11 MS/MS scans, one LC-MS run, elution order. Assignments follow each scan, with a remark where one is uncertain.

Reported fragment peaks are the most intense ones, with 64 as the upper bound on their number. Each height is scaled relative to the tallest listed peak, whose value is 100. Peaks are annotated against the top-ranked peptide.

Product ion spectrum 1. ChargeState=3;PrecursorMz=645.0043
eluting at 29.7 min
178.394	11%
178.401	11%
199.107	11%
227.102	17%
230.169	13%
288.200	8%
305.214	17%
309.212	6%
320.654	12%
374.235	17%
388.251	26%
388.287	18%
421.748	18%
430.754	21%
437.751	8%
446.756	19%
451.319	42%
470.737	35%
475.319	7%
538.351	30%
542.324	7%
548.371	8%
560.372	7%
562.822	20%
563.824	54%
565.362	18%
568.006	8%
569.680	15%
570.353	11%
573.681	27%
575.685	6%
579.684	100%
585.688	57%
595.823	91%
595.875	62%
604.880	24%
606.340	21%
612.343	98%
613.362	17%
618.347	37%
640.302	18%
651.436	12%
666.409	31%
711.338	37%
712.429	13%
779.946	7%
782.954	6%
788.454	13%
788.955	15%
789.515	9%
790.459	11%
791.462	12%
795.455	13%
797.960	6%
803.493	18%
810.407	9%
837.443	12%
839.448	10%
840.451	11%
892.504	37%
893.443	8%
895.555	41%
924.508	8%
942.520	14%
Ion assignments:
y1 +K(tmtpro): 451.32
y2 +N: 565.36
y3 +T: 666.41
y4 +E: 795.46
y5 +P: 892.50
y5 2+: 446.76
b3 +(tmtpro)-S(ph)PA: 640.30
b4 +A: 711.34
b5 +V: 810.41
y5-H2O 2+: 437.75
b3-H3PO4: 542.32
b4-H3PO4: 613.36
b5-H3PO4: 712.43
b6-H2O: 893.44
b7-H3PO4: 942.52
cleaved tag: 305.21
Plausible peptides:
#1 (tmtpro)-S(ph)PAAVTEPETNK(tmtpro) at M+1, 99%

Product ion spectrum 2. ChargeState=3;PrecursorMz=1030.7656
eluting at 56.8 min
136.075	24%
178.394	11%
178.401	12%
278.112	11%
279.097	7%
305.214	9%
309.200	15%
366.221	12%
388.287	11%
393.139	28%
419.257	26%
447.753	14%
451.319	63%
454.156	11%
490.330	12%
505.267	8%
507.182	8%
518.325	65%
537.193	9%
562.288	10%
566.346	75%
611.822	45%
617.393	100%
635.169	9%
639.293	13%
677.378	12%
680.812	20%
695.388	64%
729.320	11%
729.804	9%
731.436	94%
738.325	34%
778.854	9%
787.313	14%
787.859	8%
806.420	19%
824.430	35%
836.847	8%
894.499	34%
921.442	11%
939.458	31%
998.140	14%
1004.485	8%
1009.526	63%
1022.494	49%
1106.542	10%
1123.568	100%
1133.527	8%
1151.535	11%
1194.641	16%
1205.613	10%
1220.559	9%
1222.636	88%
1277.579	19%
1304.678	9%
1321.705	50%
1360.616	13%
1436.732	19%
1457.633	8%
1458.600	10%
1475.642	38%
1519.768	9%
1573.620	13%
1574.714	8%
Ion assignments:
y1 +K(tmtpro): 451.32
y2 +D: 566.35
y3 +E: 695.39
y4 +E: 824.43
y5 +D: 939.46
b1 +(tmtpro)-N: 419.26
b2 +V: 518.33
b3 +V: 617.39
b4 +N: 731.44
b5 +Y: 894.50
b6 +D: 1009.53
b7 +N: 1123.57
b8 +V: 1222.64
b9 +V: 1321.71
b10 +D: 1436.73
y3-H2O: 677.38
y4-H2O: 806.42
y5-H2O: 921.44
y6-H3PO4: 1022.49
y7-H3PO4: 1151.54
b7-NH3: 1106.54
b8-NH3: 1205.61
b9-NH3: 1304.68
b11-H3PO4: 1519.77
a2: 490.33
a8: 1194.64
internal-NY: 278.11
internal-YD: 279.10
internal-NYD: 393.14
internal-NYDN: 507.18
imm Y: 136.08
cleaved tag: 305.21
Plausible peptides:
#1 (tmtpro)-NVVNYDNVVDT(ph)GS(ph)ET(ph)DEEDK(tmtpro), 95%

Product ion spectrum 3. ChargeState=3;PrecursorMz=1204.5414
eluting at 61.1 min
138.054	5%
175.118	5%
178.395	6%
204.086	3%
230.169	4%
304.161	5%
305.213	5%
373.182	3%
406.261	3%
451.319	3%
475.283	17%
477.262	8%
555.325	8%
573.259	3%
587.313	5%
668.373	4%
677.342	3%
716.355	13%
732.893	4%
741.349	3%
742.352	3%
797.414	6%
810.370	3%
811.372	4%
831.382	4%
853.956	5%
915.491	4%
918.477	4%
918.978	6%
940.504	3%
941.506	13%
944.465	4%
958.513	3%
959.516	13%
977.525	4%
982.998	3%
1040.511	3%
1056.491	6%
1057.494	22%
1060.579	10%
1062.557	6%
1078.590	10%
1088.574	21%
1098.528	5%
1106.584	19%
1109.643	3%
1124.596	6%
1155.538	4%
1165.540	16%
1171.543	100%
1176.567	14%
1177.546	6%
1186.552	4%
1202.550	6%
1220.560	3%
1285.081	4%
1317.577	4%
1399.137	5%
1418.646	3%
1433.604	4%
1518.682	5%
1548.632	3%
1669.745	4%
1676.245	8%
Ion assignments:
y1 +R: 175.12
y2 +E: 304.16
b2 +(tmtpro)-GD: 477.26
b4 +AE: 677.34
b5 +K(tmtpro): 1109.64
b5 2+: 555.33
b7 2+ +PE: 668.37
b8 2+ +E: 732.89
b9 2+ +E: 797.41
b10 2+ +L: 853.96
b11 2+ +E: 918.48
b12 2+ +E: 983.00
b13 2+ +D: 1040.51
b15 2+ +DD: 1155.54
y3-H3PO4: 373.18
y5-H3PO4: 587.31
y6-H3PO4: 716.36
y7-H3PO4: 831.38
y8-H3PO4: 944.47
y10-H3PO4: 1202.55
y11-H3PO4: 1317.58
cleaved tag: 305.21
b11 2+ iso1: 918.98
Plausible peptides:
#1 (tmtpro)-GDAEK(tmtpro)PEEELEEDDDEELDETLS(ph)ER at M+2, 90%
#2 (tmtpro)-GDAEK(tmtpro)PEEELEEDDDEELDET(ph)LSER at M+2, 10%

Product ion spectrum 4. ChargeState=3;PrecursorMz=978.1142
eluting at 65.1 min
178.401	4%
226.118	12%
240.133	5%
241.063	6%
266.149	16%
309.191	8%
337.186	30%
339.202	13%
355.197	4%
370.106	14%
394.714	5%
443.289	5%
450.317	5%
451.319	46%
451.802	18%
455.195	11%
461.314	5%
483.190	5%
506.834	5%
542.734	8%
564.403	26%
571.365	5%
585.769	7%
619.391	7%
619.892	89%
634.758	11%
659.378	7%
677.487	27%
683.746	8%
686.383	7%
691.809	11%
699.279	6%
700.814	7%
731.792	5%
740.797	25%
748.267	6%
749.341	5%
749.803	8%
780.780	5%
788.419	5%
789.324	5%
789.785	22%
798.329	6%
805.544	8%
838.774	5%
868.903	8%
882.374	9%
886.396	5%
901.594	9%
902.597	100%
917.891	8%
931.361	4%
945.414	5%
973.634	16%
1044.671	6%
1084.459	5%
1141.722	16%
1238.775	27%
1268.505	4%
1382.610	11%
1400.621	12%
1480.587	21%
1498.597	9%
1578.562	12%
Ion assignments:
y1 +K(tmtpro): 451.32
y2 +I: 564.40
y3 +L: 677.49
y4 +Q: 805.54
y5 +P: 902.60
y5 2+: 451.80
y6 +A: 973.63
y7 +A: 1044.67
y8 +P: 1141.72
y8 2+: 571.37
y9 +P: 1238.78
y9 2+: 619.89
b1 +(tmtpro)-R: 461.31
b4 +ES(ph)E: 886.40
y5-NH3 2+: 443.29
b3-H3PO4: 659.38
b4-H3PO4: 788.42
b4-H3PO4 2+: 394.71
b6-H3PO4: 1084.46
b6-H3PO4 2+: 542.73
b8-H3PO4 2+: 683.75
b9-H3PO4 2+: 748.27
b10-H2O 2+: 838.77
b13-H3PO4 2+: 931.36
internal-PQ: 226.12
internal-PAA: 240.13
internal-PPA: 266.15
internal-PPAA: 337.19
internal-PQL: 339.20
Plausible peptides:
#1 (tmtpro)-RES(ph)ES(ph)ES(ph)DETPPAAPQLIK(tmtpro), 90%

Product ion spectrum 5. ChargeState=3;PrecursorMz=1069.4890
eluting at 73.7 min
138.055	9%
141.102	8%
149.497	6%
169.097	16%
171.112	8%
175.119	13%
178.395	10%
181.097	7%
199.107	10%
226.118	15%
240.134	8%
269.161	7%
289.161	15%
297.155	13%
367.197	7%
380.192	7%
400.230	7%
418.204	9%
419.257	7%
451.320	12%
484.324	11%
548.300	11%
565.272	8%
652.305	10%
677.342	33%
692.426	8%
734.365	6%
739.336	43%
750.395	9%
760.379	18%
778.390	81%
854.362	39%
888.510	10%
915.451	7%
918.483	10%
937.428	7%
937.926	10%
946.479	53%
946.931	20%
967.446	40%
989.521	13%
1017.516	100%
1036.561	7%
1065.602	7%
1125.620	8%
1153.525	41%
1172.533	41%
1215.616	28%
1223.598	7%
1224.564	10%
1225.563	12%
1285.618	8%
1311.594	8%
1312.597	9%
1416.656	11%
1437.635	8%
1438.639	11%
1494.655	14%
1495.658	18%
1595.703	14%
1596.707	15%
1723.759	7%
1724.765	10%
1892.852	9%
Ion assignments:
y1 +R: 175.12
y3 +PQ: 400.23
y8: 915.45
y10 +PC(cam): 1172.53
y11 +L: 1285.62
y12 +M: 1416.66
b6-H3PO4: 888.51
b9-H3PO4: 1223.60
Plausible peptides:
#1 (tmtpro)-ATQTLS(ph)PAS(ph)PSQGVMLPC(cam)GVTEEPQR at M+1, 45%
#2 (tmtpro)-ATQTLS(ph)PAS(ph)PSQ(deam)GVMLPC(cam)GVTEEPQR, 35%
#3 something unlisted, 20%

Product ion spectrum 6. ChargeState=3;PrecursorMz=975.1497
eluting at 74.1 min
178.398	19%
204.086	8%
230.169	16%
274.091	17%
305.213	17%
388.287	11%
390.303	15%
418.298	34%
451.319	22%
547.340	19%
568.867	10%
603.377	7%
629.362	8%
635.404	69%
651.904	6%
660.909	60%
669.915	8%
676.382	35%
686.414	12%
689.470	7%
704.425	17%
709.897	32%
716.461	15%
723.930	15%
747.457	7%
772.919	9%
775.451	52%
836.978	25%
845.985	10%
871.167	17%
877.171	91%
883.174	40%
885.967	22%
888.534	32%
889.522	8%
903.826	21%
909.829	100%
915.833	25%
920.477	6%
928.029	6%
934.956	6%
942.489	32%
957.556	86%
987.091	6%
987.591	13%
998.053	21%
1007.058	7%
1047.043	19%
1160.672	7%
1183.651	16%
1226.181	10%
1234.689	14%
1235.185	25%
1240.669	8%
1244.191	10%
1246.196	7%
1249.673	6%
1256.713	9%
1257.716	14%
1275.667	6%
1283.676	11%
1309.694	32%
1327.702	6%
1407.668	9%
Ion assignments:
y1 +K(tmtpro): 451.32
y3 +PS: 635.40
y7 2+: 709.90
y11 2+: 934.96
b1 +(tmtpro)-I: 418.30
b2 +E: 547.34
b3 +E: 676.38
b4 +V: 775.45
b5 +L: 888.53
y4-H3PO4: 704.43
y5-H3PO4 2+: 568.87
y7-H3PO4 2+: 660.91
y9-H3PO4 2+: 772.92
y11-H3PO4 2+: 885.97
b6-H3PO4: 957.56
b8-H3PO4: 1183.65
b9-H3PO4: 1240.67
b10-H3PO4: 1407.67
a1: 390.30
a4: 747.46
parent-H3PO4 3+: 942.49
cleaved tag: 305.21
Plausible peptides:
#1 (tmtpro)-IEEVLS(ph)PEGS(ph)PSK(tmtpro)S(ph)PSK(tmtpro), 98%

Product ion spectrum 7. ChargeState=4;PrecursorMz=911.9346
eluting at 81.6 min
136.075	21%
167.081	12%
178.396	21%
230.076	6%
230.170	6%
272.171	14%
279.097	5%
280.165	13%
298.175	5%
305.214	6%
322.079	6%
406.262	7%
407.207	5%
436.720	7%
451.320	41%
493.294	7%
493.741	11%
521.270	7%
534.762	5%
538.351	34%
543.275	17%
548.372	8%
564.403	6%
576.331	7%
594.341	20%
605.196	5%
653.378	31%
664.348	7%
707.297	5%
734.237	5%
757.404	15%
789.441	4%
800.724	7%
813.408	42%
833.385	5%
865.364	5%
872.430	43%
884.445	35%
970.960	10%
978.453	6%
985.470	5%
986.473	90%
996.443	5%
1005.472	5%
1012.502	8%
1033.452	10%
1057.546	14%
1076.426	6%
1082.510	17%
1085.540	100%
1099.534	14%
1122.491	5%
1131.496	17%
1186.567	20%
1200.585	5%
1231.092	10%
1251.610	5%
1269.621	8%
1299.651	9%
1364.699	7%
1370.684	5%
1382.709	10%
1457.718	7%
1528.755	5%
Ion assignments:
y1 +K(tmtpro): 451.32
y2 +S: 538.35
y3 +D: 653.38
y4 +C(cam): 813.41
y4 2+: 407.21
y5 +A: 884.45
y6 +Q: 1012.50
y7 +S: 1099.53
y8 +S: 1186.57
y9 +L: 1299.65
y10 +A: 1370.68
y11 +S: 1457.72
y12 +A: 1528.76
y16 2+: 970.96
y19 2+ +PGS(ph): 1131.50
b1 +(tmtpro)-T: 406.26
b2 +S: 493.29
b3 +T: 594.34
b4 +Y: 757.40
b5 +D: 872.43
b6 +N: 986.47
b7 +V: 1085.54
b9 +PS: 1269.62
b10 +L: 1382.71
y7-NH3: 1082.51
y17-H3PO4 2+: 1005.47
y19-H2O 2+: 1122.49
y22-H3PO4 2+: 1231.09
b3-H2O: 576.33
b9-H2O: 1251.61
b10-H2O: 1364.70
a7: 1057.55
internal-DN: 230.08
internal-YD: 279.10
internal-PSL-H2O: 280.17
internal-PSL: 298.18
internal-PGS(ph): 322.08
internal-PGS(ph)PGE: 605.20
imm Y: 136.08
cleaved tag: 305.21
Plausible peptides:
#1 (tmtpro)-TSTYDNVPSLPGS(ph)PGEEASALSSQAC(cam)DSK(tmtpro) at M+1, 99%

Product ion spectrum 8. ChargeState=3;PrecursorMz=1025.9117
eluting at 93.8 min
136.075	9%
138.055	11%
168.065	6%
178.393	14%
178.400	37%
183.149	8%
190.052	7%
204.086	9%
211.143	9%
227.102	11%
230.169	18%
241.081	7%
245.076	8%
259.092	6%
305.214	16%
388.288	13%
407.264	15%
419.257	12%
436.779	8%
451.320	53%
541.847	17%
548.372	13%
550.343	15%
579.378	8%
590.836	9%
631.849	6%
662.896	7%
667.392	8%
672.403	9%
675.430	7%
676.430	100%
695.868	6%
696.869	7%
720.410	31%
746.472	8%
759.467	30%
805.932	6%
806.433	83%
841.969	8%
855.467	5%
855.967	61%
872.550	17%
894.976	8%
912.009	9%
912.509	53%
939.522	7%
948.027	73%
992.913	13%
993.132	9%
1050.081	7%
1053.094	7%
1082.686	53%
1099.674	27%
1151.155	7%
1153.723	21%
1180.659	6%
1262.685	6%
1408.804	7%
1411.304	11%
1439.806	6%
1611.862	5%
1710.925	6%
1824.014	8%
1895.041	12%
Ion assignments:
y1 +K(tmtpro): 451.32
y2 +Q: 579.38
y3 +P: 676.43
y7: 1180.66
y7 2+: 590.84
b1 +(tmtpro)-N: 419.26
b4 +FTK(tmtpro): 1099.67
b4 2+: 550.34
b6 2+ +PQ: 662.90
b7 +D: 1439.81
b7 2+: 720.41
b9 +GD: 1611.86
b9 2+: 806.43
b10 +V: 1710.93
b10 2+: 855.97
b11 +I: 1824.01
b11 2+: 912.51
b12 +A: 1895.04
b12 2+: 948.03
b14 2+ +PL: 1053.09
y4-H3PO4: 759.47
y5-H3PO4: 872.55
y5-H3PO4 2+: 436.78
y7-H3PO4: 1082.69
y7-H3PO4 2+: 541.85
y8-H3PO4: 1153.72
b12-NH3 2+: 939.52
b16-H3PO4 2+: 1151.16
parent-H3PO4 3+: 992.91
internal-PL-CO: 183.15
internal-PL: 211.14
cleaved tag: 305.21
Plausible peptides:
#1 (tmtpro)-NFTK(tmtpro)PQDGDVIAPLIT(ph)PQK(tmtpro) at M+1, 99%

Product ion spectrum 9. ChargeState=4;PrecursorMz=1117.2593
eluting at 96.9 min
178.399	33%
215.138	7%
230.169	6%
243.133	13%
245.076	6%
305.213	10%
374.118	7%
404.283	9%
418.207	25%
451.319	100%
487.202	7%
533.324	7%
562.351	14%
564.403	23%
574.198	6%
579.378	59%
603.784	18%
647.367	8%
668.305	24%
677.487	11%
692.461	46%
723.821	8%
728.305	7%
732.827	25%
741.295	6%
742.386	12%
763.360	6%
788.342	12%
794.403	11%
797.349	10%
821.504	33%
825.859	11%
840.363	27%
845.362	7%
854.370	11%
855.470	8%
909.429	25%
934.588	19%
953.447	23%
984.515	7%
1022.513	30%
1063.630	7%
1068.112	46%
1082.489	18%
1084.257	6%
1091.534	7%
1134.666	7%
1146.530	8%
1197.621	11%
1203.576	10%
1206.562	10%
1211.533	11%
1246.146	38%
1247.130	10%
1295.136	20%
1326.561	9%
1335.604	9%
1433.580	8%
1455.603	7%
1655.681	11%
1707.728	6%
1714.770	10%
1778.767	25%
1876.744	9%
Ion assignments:
y1 +K(tmtpro): 451.32
y2 +Q: 579.38
y3 +L: 692.46
y4 +E: 821.50
y5 +L: 934.59
y6 +E: 1063.63
y7 +A: 1134.67
y20 2+: 1295.14
b1 +(tmtpro)-V: 404.28
b2 +E: 533.32
b3 +N: 647.37
b4 +M(ox): 794.40
b5 +D: 909.43
b6 +I: 1022.51
b9 +S(ph)DE: 1433.58
b14: 1876.74
y2-NH3: 562.35
y19-H3PO4 2+: 1197.62
y20-H3PO4 2+: 1246.15
b7-H3PO4: 1091.53
b8-H3PO4: 1206.56
b9-H3PO4: 1335.60
b13-H3PO4: 1707.73
internal-LE-CO: 215.14
internal-LE: 243.13
internal-DE: 245.08
internal-DEE: 374.12
internal-LEED: 487.20
cleaved tag: 305.21
Plausible peptides:
#1 (tmtpro)-VENM(ox)DIS(ph)DEEEGGAPPPGS(ph)PQVLEEDEAELELQK(tmtpro) at M+1, 98%

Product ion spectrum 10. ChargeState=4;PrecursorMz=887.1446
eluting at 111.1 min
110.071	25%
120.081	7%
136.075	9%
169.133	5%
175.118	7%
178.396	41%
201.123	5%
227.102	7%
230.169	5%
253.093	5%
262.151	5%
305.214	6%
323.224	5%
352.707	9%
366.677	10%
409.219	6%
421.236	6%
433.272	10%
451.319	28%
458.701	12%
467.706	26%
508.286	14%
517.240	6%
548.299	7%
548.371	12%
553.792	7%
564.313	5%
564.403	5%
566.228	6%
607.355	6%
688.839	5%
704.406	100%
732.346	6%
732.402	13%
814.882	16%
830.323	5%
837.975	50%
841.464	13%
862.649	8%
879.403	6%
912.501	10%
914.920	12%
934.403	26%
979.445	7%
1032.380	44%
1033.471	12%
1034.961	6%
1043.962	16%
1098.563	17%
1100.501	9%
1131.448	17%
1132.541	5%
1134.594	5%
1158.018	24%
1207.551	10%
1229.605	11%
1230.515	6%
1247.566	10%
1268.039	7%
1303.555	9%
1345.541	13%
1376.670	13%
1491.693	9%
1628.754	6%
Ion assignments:
y1 +R: 175.12
y2 +S: 262.15
y3 +F: 409.22
y4 +V: 508.29
y5 +V: 607.36
y6 +P: 704.41
y6 2+: 352.71
y7 +H: 841.46
y7 2+: 421.24
y8 +A: 912.50
y10 +GE: 1098.56
y11 +M: 1229.61
y12 +F: 1376.67
y12 2+: 688.84
y13 +D: 1491.69
y14 +H: 1628.75
y14 2+: 814.88
y15 2+ +E: 879.40
y16 2+ +A: 914.92
y17 2+ +E: 979.45
y18 2+ +E: 1043.96
y19 2+ +I: 1100.50
y20 2+ +D: 1158.02
y21 2+ +V: 1207.55
b1 +(tmtpro)-Q: 433.27
b2 +D: 548.30
b4 +S(ph)D: 830.32
b6 +SD: 1032.38
b7 +V: 1131.45
b8 +V: 1230.52
b9 +D: 1345.54
y18-H2O 2+: 1034.96
b4-H3PO4: 732.35
b6-H3PO4: 934.40
b7-H3PO4: 1033.47
b8-H3PO4: 1132.54
b9-H3PO4: 1247.57
b20-H3PO4 2+: 1268.04
b21-H3PO4 2+: 1303.56
internal-HD: 253.09
imm H: 110.07
imm F: 120.08
cleaved tag: 305.21
Plausible peptides:
#1 (tmtpro)-QDS(ph)DSDVVDIEEAEHDFMGEAHPVVFSR at M+1, 99%

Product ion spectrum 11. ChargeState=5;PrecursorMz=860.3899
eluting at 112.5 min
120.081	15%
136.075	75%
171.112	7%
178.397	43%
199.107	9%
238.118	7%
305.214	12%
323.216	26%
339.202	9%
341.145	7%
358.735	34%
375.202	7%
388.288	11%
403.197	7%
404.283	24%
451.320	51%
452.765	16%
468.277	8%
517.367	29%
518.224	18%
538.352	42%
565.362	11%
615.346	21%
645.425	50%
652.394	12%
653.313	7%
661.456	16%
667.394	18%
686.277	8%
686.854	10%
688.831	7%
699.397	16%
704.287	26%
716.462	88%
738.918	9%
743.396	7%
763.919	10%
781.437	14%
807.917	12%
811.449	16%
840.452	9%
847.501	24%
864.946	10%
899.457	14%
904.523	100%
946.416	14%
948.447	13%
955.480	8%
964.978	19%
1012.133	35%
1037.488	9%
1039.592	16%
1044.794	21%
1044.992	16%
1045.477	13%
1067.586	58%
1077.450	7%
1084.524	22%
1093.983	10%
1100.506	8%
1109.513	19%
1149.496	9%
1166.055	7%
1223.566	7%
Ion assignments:
y1 +K(tmtpro): 451.32
y2 +S: 538.35
y3 +E: 667.39
y4 +N: 781.44
y22 3+: 1077.45
b1 +(tmtpro)-V: 404.28
b2 +L: 517.37
b3 +Q: 645.43
b4 +A: 716.46
b5 +M: 847.50
b6 +G: 904.52
b7 +Y: 1067.59
y7-H3PO4 2+: 699.40
y8-H3PO4 2+: 763.92
y10-H3PO4 2+: 864.95
y11-H3PO4 2+: 948.45
y13-H3PO4 2+: 1093.98
a7: 1039.59
internal-PT-CO: 171.11
internal-PT: 199.11
internal-PTGF: 403.20
internal-PTGFD: 518.22
imm F: 120.08
imm Y: 136.08
cleaved tag: 305.21
Plausible peptides:
#1 (tmtpro)-VLQAMGYPTGFDADIEC(cam)MS(ph)SDEK(tmtpro)S(ph)DNESK(tmtpro) at M+1, 85%
#2 (tmtpro)-VLQAMGYPTGFDADIEC(cam)MSS(ph)DEK(tmtpro)S(ph)DNESK(tmtpro) at M+1, 10%

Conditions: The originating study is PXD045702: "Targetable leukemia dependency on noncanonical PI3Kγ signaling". organism=Homo sapiens. Urea lysis, reduction/alkylation, LysC/trypsin digestion, TMTpro-18plex labelling, Fe-NTA phosphopeptide enrichment (mini-phos), StageTip desalting; nanoLC on Accucore C18 column, Orbitrap Fusion Lumos with FAIMSpro, high-resolution MS2. Recorded for this sample: extract: phosphopeptide enrichment (Fe-NTA). Digestion protease: trypsin. The mass spectrometer used was Orbitrap Fusion Lumos, with HCD as the fragmentation method.